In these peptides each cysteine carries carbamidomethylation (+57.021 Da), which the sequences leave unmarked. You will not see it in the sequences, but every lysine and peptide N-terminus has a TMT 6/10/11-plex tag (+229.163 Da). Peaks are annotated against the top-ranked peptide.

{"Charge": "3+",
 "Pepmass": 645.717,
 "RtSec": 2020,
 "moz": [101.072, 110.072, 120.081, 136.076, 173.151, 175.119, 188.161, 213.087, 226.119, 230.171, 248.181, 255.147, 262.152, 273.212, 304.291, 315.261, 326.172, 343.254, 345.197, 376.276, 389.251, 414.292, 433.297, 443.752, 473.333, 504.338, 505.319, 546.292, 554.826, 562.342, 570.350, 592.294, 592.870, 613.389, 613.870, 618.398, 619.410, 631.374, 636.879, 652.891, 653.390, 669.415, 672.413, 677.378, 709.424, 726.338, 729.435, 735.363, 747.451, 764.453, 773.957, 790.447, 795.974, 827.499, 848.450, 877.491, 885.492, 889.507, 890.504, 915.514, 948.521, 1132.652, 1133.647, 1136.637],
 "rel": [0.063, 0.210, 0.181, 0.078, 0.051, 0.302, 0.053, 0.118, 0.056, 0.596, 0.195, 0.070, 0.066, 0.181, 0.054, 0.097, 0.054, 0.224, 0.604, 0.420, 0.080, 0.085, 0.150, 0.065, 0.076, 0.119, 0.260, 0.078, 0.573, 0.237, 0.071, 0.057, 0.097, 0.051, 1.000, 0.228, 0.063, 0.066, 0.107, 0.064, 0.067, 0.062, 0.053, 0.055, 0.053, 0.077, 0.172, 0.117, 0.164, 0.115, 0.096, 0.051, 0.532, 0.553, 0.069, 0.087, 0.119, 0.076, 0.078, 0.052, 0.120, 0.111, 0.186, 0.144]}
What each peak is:
  175.119 y(1)
  389.251 y(3)
  631.374 y(5)
  827.499 y(7)
  747.451 y(11)²⁺
  795.974 y(12)²⁺
  345.197 b(1)
  554.826 b(6)²⁺
  652.891 b(8)²⁺
  709.424 b(9)²⁺
  773.957 b(10)²⁺
  653.390 internal PVIETI
  669.415 internal KDPV
  764.453 internal PPPKD
  230.171 cleaved tag
Best hit: DPPPKDPVIETIR [0.99]
Modifications: only the fixed ones; Molecular formula: C82[13C]8H149N19[15N]2O25; Backbone bonds with an ion: 7 of 12; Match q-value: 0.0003; Measured neutral mass: 1934.129 Da; Stretches of unproven order: P3-D6, P7-V8, T11-I12

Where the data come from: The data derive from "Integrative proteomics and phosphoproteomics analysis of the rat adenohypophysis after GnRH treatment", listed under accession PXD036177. Species sampled: Rattus norvegicus. Experimental condition: material: adenohypophysis; multiplexed conditions: negative control and GnRH (gonadorelin) treated. Digest: trypsin. Fragment spectra were generated by HCD and measured on Q Exactive HF.